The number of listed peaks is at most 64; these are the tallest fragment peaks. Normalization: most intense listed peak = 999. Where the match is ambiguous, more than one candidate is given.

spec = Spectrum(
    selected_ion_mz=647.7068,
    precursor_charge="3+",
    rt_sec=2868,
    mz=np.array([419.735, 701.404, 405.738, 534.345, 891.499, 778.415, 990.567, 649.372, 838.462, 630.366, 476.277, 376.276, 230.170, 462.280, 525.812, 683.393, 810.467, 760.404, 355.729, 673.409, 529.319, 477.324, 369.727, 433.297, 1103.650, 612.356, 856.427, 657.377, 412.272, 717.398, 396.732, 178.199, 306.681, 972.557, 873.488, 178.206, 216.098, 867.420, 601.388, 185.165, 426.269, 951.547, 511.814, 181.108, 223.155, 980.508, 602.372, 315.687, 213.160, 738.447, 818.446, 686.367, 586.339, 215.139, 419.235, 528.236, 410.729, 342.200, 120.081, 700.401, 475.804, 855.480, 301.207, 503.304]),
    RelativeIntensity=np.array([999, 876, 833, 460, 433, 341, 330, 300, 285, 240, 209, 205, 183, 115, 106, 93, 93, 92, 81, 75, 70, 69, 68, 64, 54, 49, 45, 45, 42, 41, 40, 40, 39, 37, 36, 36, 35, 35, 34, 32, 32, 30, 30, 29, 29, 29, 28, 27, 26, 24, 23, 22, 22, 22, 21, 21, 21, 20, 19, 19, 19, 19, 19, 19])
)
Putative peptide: [TMT6plex]-AK[Succinyl]TAHIVLEDGTK[TMT6plex]
Estimated confidence: 90%
Mods: a TMT 6/10/11-plex tag on the N-terminus, succinylation on K2 and a TMT 6/10/11-plex tag on K13; Calculated monoisotopic mass: 1940.0984 Da; Mass error: +0.1 ppm; Bond coverage: 12 of 12; Source protein: Carbamoyl-phosphate synthase [ammonia], mitochondrial (Cps1, Q8C196); Position in protein: 43-55; Order not shown by the fragments: none
Identified fragments: 185.165 = int(IV-CO); 213.160 = int(IV); 230.170 = tag ion; 301.207 = b1; 306.681 = b3-H2O(2+); 315.687 = b3(2+); 342.200 = b4-H2O(2+); 376.276 = y1; 410.729 = b5-H2O(2+); 419.735 = b5(2+); 476.277 = b6(2+); 477.324 = y2; 525.812 = b7(2+); 529.319 = b2; 534.345 = y3; 602.372 = a3; 612.356 = b3-H2O; 630.366 = b3; 649.372 = y4; 673.409 = a4; 683.393 = b4-H2O; 701.404 = b4; 760.404 = y5-H2O; 778.415 = y5; 810.467 = a5; 838.462 = b5; 873.488 = y6-H2O; 891.499 = y6; 951.547 = b6; 972.557 = y7-H2O; 990.567 = y7; 1103.650 = y8

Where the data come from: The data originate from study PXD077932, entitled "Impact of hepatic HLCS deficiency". Derived from Mus musculus. Sample details: run type: fraction series; material: liver; genotype: Hlcs floxed; time: 24 h fasted; tmt mix: eGFP-injected control and iCre-injected Hlcs liver knockout; fraction: 16. Enzyme used for proteolysis: trypsin. Peptides were fragmented with HCD and the spectra were recorded on Orbitrap Fusion Lumos.